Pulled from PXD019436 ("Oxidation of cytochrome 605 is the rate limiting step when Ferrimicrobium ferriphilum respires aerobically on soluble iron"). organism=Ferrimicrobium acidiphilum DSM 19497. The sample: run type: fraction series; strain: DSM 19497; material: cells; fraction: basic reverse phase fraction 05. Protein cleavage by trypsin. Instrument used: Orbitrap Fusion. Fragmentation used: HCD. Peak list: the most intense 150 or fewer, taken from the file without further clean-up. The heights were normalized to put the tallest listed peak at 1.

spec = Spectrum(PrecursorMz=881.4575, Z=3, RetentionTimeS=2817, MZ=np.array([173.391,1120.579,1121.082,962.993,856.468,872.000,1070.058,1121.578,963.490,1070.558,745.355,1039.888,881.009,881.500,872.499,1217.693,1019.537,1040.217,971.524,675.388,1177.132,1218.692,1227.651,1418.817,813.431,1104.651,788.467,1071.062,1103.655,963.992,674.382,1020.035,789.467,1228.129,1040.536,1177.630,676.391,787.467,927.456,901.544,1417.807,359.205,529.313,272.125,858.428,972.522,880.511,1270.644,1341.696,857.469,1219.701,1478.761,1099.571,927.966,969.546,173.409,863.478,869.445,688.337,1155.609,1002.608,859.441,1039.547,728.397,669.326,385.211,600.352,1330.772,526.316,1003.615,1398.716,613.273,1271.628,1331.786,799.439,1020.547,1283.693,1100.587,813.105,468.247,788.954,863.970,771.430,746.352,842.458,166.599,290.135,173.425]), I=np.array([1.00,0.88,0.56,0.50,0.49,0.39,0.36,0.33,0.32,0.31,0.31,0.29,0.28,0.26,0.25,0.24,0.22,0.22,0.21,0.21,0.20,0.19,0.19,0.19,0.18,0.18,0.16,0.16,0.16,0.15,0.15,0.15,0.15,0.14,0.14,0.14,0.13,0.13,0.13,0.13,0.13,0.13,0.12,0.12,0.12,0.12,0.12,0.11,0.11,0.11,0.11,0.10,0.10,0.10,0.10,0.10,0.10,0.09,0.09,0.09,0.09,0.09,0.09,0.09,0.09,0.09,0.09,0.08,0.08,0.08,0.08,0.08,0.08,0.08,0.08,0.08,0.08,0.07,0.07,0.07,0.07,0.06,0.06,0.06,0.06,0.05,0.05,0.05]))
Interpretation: TSTITTIAEVFHADWIGAQAGLSPR
Reliability: 99%
Lower-ranked matches: none
Modifications: none | Calculated mass: 2641.3500 Da | Mass error: +0.2 ppm | Bonds covered: 19 of 24 | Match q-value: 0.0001 | Protein: phospholipase D (cls, A0A0D8FXW0) | Residues: 223-247 | Protein's organism: Ferrimicrobium acidiphilum | Measured neutral mass: 2641.351 Da | Stretches of unproven order: T1-S2, E9-V10, G21-L22, S23-R25
Interpreted peaks: b3-H2O = 272.125; b3 = 290.135; y3 = 359.205; b4-H2O = 385.211; y5 = 529.313; y6 = 600.352; y7 = 728.397; b8-H2O = 771.430; y8 = 799.439; y15^2 = 813.431; y9 = 856.468; y9+i = 857.469; y17^2 = 927.456; y17^2+i = 927.966; y18^2 = 962.993; y18^2+i = 963.490; y18^2+2i = 963.992; y10 = 969.546; y19^2 = 1019.537; y19^2+i = 1020.035; y20^2 = 1070.058; y20^2+i = 1070.558; y20^2+2i = 1071.062; y21^2 = 1120.579; y21^2+i = 1121.082; y21^2+2i = 1121.578; y11 = 1155.609; y22^2 = 1177.132; y22^2+i = 1177.630; y23^2 = 1227.651; y12 = 1270.644; b12-H2O = 1283.693; y13 = 1341.696; y14 = 1478.761